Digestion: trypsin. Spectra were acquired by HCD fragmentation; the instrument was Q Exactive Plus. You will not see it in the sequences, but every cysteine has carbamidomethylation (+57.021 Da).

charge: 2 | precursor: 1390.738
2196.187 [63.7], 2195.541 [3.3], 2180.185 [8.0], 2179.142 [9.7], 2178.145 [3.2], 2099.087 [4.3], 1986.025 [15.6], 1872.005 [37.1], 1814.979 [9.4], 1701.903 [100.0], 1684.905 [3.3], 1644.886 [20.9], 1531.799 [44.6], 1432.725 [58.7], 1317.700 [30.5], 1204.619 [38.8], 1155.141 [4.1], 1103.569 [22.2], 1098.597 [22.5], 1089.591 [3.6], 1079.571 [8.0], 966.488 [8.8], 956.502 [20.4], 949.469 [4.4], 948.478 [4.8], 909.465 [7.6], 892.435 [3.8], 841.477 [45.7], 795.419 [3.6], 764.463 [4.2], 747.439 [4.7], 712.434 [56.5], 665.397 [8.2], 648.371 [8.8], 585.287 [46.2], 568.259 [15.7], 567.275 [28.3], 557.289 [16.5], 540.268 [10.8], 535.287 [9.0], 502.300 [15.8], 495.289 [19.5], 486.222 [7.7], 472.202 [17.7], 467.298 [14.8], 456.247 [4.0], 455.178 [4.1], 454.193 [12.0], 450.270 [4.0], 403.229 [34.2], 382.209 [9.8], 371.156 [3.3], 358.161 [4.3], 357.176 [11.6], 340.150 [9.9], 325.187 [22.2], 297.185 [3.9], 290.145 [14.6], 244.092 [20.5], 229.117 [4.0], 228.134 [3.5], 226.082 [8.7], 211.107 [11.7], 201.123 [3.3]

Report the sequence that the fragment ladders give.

The precursor appears at m/z 1390.738 with charge 2+; its neutral mass is 2779.461 Da.

y-ion series, C-terminus onward, starting at 19.018 (water plus a proton):
y2 290.145: +271.127 = a gap, perhaps D + R
y3 403.229: +113.084 = L/I
y4 502.300: +99.071 = V
y6 712.434: +210.134 = a gap, perhaps L/I + P
y7 841.477: +129.043 = E
y8 956.502: +115.025 = D
y9 1103.569: +147.067 = F
y10 1204.619: +101.050 = T
y11 1317.700: +113.081 = L/I
y12 1432.725: +115.025 = D
y13 1531.799: +99.074 = V
y14 1644.886: +113.087 = L/I
y15 1701.903: +57.017 = G
y16 1814.979: +113.076 = L/I
y17 1872.005: +57.026 = G
y ion 2196.187: +324.182 = a stretch of undetermined residues
Going from the last y ion to the whole peptide (MH+): 584.28 = a stretch of undetermined residues

Reading the b ions from the N-terminus, with a proton (1.007) as the start:
b2 229.117: +228.110 = a gap, perhaps D + L/I, or E + V, or M + P
b3 358.161: +129.044 = E
b4 472.202: +114.041 = N
b5 585.287: +113.085 = L/I
b7 795.419: +210.132 = a gap, perhaps L/I + P
b8 909.465: +114.046 = N
b9 966.488: +57.023 = G
b10 1079.571: +113.083 = L/I

Combined: [gap 228.110]ENL[gap 210.132]NGLGLVDLTFDE[gap 210.134]VL[gap 271.127]. These steps give only the mass of each gap. Each L may be isoleucine.

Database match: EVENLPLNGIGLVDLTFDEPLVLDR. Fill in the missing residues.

- EV: calculated 228.111, observed 228.110
- PL: calculated 210.137, observed 210.132
- PL: calculated 210.137, observed 210.134
- DR: calculated 271.128, observed 271.127
The whole peptide comes to 2779.464 Da, against 2779.461 measured.

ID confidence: very strong, 99%
Interpreted peaks: 290.145 -> y2, 403.229 -> y3, 502.300 -> y4, 712.434 -> y6, 841.477 -> y7, 956.502 -> y8, 1103.569 -> y9, 1204.619 -> y10, 1317.700 -> y11, 1432.725 -> y12, 1531.799 -> y13, 1644.886 -> y14, 1701.903 -> y15, 1814.979 -> y16, 1872.005 -> y17, 2196.187 -> y20, 1098.597 -> y20++, 1155.141 -> y21++, 229.117 -> b2, 358.161 -> b3, 472.202 -> b4, 585.287 -> b5, 795.419 -> b7, 909.465 -> b8, 966.488 -> b9, 1079.571 -> b10, 2179.142 -> y20-NH3, 1089.591 -> y20-H2O++, 211.107 -> b2-H2O, 340.150 -> b3-H2O, 454.193 -> b4-H2O, 455.178 -> b4-NH3, 567.275 -> b5-H2O, 568.259 -> b5-NH3, 892.435 -> b8-NH3, 948.478 -> b9-H2O, 949.469 -> b9-NH3, 201.123 -> a2, 557.289 -> a5, 226.082 -> int EN-H2O, 228.134 -> int NL, 244.092 -> int EN, 325.187 -> int NLP, 357.176 -> int ENL, 382.209 -> int PLNG, 456.247 -> int VENL, 495.289 -> int PLNGI